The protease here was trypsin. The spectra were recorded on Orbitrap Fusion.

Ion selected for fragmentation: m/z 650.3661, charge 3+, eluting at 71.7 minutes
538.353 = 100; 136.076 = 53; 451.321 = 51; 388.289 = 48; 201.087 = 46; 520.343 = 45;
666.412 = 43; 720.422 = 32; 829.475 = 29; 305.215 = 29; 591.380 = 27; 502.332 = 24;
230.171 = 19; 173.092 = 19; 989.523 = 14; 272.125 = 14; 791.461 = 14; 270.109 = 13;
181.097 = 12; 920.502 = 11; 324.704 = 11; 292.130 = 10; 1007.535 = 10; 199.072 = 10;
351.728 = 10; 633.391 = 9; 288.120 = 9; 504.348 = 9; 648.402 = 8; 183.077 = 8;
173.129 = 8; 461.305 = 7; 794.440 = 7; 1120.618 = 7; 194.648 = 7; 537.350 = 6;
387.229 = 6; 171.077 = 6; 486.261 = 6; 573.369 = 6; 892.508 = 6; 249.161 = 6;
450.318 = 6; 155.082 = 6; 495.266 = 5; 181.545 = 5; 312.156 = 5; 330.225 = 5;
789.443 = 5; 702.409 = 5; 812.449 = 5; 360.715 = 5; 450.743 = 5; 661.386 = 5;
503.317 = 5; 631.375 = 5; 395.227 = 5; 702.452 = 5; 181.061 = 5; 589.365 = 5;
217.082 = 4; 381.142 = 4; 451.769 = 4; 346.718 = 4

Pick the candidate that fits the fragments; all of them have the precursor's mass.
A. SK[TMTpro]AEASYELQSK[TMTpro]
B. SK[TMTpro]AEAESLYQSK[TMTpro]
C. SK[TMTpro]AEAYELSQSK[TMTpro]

SK[TMTpro]AEAESLYQSK[TMTpro], listed as B. Matching b and y ions: 8 for A, 12 for B and 8 for C.

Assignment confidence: 99%
Peak labels: 451.321 y1, 538.353 y2, 666.412 y3, 829.475 y4, 520.343 b2, 591.380 b3, 720.422 b4, 360.715 b4++, 791.461 b5, 920.502 b6, 1007.535 b7, 1120.618 b8, 648.402 y3-H2O, 324.704 y3-H2O++, 812.449 y4-NH3, 502.332 b2-H2O, 503.317 b2-NH3, 573.369 b3-H2O, 702.409 b4-H2O, 387.229 b5-H2O++, 989.523 b7-H2O, 495.266 b7-H2O++, 892.508 a6, 173.092 int(AE-CO), 183.077 int(AE-H2O), 199.072 int(ES-H2O), 201.087 int(AE), 217.082 int(ES), 270.109 int(AES-H2O), 272.125 int(AEA), 288.120 int(AES), 292.130 int(YQ), 504.348 int(K[TMTpro]A), 633.391 int(K[TMTpro]AE), 136.076 imm Y, 305.215 intact tag